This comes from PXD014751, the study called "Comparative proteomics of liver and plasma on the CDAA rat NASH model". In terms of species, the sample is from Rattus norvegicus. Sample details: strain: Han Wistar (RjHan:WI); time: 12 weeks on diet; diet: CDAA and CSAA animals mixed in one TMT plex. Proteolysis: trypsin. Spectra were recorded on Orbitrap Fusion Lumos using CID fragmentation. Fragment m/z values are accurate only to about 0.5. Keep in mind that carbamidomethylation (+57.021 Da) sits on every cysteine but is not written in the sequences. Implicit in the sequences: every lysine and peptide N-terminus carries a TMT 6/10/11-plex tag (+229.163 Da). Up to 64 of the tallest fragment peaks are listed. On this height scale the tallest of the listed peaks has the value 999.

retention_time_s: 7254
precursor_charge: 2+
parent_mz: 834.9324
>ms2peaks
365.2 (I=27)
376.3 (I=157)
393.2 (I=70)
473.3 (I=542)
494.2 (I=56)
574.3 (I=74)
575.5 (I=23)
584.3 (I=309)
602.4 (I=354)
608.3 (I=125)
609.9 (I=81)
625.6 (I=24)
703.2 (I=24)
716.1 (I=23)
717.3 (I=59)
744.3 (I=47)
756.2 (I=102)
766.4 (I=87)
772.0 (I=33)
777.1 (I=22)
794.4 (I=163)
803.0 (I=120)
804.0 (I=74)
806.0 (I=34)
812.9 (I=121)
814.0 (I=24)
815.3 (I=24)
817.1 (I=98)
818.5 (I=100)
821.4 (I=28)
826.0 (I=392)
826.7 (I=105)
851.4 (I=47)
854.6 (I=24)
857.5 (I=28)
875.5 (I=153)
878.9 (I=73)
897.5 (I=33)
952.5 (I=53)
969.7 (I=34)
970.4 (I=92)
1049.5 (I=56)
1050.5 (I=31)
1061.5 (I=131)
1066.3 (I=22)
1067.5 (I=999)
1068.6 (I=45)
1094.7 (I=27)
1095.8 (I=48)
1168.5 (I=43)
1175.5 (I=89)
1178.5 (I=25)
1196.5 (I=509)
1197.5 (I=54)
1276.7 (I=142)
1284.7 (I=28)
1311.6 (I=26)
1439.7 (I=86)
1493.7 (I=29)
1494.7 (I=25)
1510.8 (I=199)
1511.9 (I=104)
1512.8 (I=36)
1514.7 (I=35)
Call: YTNWGTDEPK
Confidence: confident
Next best: none close
Modified residues: only the fixed ones
Explained intensity: 70%
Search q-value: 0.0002
Protein: Macrophage mannose receptor 1 (Mrc1, D3ZD31)
Residues: 1182-1191
Species: Rattus norvegicus
Precursor neutral mass: 1667.850 Da
Stretches of unproven order: none
Peak labels: 365.2 is a_1; 376.3 is y_1; 393.2 is b_1; 473.3 is y_2; 494.2 is b_2; 584.3 is y_3-H2O; 602.4 is y_3; 608.3 is b_3; 717.3 is y_4; 766.4 is a_4; 794.4 is b_4; 818.5 is y_5; 826.0 is p-H2O^2; 851.4 is b_5; 857.5 is y_6-H2O; 875.5 is y_6; 952.5 is b_6; 1049.5 is b_7-H2O; 1061.5 is y_7; 1067.5 is b_7; 1068.6 is b_7 M+1; 1168.5 is a_8; 1175.5 is y_8; 1178.5 is b_8-H2O; 1196.5 is b_8; 1197.5 is b_8 M+1; 1276.7 is y_9